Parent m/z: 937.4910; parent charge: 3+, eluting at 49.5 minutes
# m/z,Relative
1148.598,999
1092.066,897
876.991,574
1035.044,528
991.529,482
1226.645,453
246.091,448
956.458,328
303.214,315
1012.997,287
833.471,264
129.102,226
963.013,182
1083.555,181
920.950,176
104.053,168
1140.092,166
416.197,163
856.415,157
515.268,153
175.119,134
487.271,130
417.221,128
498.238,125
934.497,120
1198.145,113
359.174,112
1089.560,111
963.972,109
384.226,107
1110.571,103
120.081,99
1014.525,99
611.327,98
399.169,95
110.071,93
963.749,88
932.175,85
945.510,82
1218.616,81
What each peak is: {"y1+ +R": 175.119, "y17++": 833.471, "y18++ +S": 876.991, "y19++ +D": 934.497, "y20++ +G": 963.013, "y21++ +G": 991.529, "y22++ +S": 1035.044, "y23++ +N": 1092.066, "y24++ +L": 1148.598, "y25++ +V": 1198.145, "y26++ +G": 1226.645, "b2+ +MN": 246.091, "b3+ +I": 359.174, "b4+ +G": 416.197, "b5+ +V": 515.268, "y23-NH3++": 1083.555, "y24-NH3++": 1140.092, "b4-NH3+": 399.169, "b5-NH3+": 498.238, "b6-NH3+": 611.327, "a5+": 487.271, "internal NIGV": 384.226, "imm(M)": 104.053}
Best candidate: MNIGVLNSGGDSPGLNAVIEGVVGAASRR
Confidence: probable, 90%
Molecular formula: C117H200N38O40S | Monoisotopic mass: 2809.4505 Da | Source protein: ATP-dependent 6-phosphofructokinase (pfkA, B2UL30) | Location: 1-29 | Stretches of unproven order: M1-N2, P13-R28

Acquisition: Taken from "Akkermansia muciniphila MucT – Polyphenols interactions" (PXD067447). Organism(s): Akkermansia muciniphila ATCC BAA-835. Enzymatic digestion was performed using trypsin. Data were collected with HCD fragmentation on Orbitrap Exploris 480.